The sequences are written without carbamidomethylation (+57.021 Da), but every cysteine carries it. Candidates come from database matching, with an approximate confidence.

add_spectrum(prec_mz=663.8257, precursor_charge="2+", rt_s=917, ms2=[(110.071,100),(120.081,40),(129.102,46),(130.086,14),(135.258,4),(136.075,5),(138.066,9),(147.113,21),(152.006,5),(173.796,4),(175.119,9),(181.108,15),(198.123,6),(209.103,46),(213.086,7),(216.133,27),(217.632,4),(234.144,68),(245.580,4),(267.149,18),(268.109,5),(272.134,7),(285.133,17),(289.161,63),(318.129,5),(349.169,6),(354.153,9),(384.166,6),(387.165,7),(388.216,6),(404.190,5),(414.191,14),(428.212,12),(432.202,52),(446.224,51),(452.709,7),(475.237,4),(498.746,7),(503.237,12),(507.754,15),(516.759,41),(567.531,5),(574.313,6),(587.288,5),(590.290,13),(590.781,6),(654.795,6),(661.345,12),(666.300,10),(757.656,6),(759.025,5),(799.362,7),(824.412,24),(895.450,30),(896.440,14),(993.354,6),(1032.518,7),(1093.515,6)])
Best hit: FFHAYSKPDSK
Probability correct: 99%
Precursor mass error: -2.7 ppm | Bonds covered: 10 of 10 | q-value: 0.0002 | Precursor neutral mass: 1325.637 Da | Order not fixed by the main ion series: none
Labelled peaks: Imm-H 110.071; y2 234.144; b3 432.202; y4 446.224; internal HA 209.103; y1-H2O 129.102; y9 2+ 516.759; Imm-F 120.081; y8 895.450; y2-H2O 216.133; y7 824.412; y1 147.113; a2 267.149; internal FH 285.133; internal HA-CO 181.108; y9-H2O 2+ 507.754; b3-H2O 414.191; y1-NH3 130.086; y10 2+ 590.290; y4-H2O 428.212; b4 503.237; y6 661.345; b5 666.300; y9 1032.518; internal PD 213.086; b9 1093.515; b10 2+ 590.781; y3 349.169; y5 574.313; y7-NH3 2+ 404.190; Imm-Y 136.075

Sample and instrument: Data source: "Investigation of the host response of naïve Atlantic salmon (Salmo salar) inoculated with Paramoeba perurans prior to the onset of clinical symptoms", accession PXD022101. Sample species: Salmo salar. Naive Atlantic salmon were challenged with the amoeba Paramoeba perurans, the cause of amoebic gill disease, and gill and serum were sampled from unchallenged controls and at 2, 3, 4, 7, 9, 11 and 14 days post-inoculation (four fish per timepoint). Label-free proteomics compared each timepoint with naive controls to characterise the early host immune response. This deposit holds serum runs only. The sample: material: blood serum. Proteins were subjected to digestion with trypsin. These are HCD spectra acquired on Q Exactive.